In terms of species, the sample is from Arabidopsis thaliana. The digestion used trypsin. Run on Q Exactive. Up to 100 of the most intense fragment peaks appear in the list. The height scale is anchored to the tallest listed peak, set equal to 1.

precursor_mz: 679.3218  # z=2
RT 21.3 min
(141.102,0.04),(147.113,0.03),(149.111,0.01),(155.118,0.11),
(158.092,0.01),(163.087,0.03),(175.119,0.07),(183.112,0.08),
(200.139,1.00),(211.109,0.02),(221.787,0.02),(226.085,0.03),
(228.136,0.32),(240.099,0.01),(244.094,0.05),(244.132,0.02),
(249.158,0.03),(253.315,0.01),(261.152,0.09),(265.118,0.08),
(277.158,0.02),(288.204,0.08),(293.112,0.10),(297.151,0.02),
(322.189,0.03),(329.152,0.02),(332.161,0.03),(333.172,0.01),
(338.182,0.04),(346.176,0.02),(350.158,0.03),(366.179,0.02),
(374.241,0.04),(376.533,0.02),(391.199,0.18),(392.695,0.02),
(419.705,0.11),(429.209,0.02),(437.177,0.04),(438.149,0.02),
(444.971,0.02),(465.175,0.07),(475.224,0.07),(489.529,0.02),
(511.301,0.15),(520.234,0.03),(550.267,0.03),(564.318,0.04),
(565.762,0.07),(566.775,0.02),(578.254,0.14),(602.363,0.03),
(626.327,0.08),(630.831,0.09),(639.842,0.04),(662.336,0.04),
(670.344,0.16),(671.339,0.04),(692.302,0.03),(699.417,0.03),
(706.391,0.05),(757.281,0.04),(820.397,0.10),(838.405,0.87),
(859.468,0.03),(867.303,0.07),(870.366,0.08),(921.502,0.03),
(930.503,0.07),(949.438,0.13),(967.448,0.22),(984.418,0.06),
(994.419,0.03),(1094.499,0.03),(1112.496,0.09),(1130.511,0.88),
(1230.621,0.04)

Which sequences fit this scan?
NIYEPDDHINK
Confidence: secure

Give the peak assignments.
200.139	a2
1130.511	y9
838.405	y7
228.136	b2
967.448	y8
391.199	b3
511.301	y4
578.254	int. PDDHI
949.438	y8-H2O
419.705	y7²⁺
293.112	int. YE
820.397	y7-H2O
1112.496	y9-H2O
261.152	y2
265.118	int. YE-CO
626.327	y5
565.762	y9²⁺
475.224	y8-H2O²⁺
465.175	int. PDDH
984.418	b8
374.241	y3
249.158	int. IY-CO
520.234	b4
147.113	y1
692.302	int. PDDHIN
244.132	y2-NH3
366.179	int. DHI
211.109	b2-NH3
277.158	int. IY
Likely co-fragmented peptide: KGQDAEQSLLNR (2+, m/z 679.86): y1 175.119, b4 429.209, y5 602.363, y7 859.468, y8 930.503